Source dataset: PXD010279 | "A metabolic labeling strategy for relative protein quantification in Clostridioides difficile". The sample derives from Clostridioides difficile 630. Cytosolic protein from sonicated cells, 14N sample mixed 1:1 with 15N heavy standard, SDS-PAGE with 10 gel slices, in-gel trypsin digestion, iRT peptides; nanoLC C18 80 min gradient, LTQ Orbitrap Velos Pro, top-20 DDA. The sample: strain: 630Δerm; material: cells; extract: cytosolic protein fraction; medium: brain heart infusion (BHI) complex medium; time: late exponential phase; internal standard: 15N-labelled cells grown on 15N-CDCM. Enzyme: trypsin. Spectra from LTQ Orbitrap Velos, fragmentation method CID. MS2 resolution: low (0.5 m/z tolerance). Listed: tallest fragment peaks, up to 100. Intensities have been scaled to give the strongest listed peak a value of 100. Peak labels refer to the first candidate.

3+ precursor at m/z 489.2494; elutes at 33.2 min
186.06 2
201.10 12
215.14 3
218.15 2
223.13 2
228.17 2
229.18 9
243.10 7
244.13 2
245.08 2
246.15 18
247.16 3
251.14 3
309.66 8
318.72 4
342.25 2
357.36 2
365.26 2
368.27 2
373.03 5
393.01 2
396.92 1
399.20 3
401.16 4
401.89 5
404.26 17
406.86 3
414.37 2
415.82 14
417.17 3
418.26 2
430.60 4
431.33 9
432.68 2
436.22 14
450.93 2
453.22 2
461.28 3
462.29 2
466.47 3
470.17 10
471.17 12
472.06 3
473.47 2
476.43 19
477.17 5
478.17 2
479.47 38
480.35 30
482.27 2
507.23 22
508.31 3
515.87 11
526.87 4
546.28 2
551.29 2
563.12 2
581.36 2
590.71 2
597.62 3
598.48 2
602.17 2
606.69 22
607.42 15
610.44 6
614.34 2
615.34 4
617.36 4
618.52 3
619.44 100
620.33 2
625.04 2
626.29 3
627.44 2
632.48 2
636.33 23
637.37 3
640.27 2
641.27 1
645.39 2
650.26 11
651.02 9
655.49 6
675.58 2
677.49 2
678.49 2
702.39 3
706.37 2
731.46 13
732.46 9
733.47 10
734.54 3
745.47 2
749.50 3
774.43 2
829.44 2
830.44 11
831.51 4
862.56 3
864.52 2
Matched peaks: a(2) or y(2)-17 = 201.10 | b(2) = 229.18 | y(3) = 365.26 | y(7)^2 = 368.27 | b(8)^2 = 415.82 | y(4) = 436.22 | y(5) = 507.23 | y(5) M+1 = 508.31 | b(10)^2 = 515.87 | y(10)^2 = 526.87 | y(12)^2 = 619.44 | y(6) = 636.33 | y(6) M+1 = 637.37 | b(7) = 731.46 | b(8) = 830.44 | b(8) M+1 = 831.51
ID: DLGKPYGVEAAM(+15.99)AK (prob. 99%)
Mods: oxidation on M12
Monoisotopic mass: 1464.7283 Da
Intensity explained: 37%
Cleavages seen: 7 of 13
Source protein: Butyryl-CoA dehydrogenase (bcd2, Q18AQ1)
Neutral mass: 1464.726 Da
Order taken from the database: D1-L2, G3-K4, P5-G7, M12-K14